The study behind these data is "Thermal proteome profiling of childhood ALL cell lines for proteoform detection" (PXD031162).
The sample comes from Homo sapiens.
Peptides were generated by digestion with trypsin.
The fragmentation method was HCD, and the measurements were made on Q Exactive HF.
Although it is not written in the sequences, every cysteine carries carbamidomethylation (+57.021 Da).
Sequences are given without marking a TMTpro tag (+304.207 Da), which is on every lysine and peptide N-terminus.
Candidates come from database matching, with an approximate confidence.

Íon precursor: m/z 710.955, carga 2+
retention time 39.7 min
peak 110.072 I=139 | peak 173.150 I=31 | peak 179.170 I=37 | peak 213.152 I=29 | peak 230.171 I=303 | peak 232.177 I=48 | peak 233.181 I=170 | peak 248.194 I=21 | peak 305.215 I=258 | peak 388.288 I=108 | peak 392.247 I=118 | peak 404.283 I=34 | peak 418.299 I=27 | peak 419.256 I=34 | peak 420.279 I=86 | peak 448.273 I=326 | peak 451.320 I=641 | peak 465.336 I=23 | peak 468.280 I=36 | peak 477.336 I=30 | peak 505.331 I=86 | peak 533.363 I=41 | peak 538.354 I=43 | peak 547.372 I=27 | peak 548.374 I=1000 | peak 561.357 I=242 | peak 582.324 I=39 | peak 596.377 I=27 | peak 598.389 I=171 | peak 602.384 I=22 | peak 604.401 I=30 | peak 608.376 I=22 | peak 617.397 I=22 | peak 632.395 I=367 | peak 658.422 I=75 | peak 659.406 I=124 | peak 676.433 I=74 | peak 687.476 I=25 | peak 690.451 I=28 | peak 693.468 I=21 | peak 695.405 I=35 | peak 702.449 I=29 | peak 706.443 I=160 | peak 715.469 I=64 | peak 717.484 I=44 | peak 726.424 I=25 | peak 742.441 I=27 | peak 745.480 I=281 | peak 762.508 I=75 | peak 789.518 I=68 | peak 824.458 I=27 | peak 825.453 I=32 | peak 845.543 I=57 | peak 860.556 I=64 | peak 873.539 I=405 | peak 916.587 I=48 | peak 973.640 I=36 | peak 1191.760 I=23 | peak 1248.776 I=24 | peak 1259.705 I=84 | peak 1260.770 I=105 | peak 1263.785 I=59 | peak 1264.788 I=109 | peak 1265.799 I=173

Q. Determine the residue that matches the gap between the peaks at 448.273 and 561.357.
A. A residue mass of 113.084, that of leucine or isoleucine (L/I), matches the observed gap of 113.084.

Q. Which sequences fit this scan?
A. E(me)LALQPK (confidence 90%)

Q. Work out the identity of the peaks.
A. 305.215 tag ion | 420.279 a1 | 448.273 b1 | 451.320 y1 | 533.363 a2 | 548.374 y2 | 561.357 b2 | 604.401 a3 | 632.395 b3 | 658.422 y3-18 | 659.406 y3-17 | 676.433 y3 | 702.449 precursor-17(2+) | 717.484 a4 | 745.480 b4 | 789.518 y4 | 845.543 a5 | 860.556 y5 | 873.539 b5 | 973.640 y6

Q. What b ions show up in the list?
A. b1, b2, b3, b4 and b5.

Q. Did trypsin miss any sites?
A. There are none.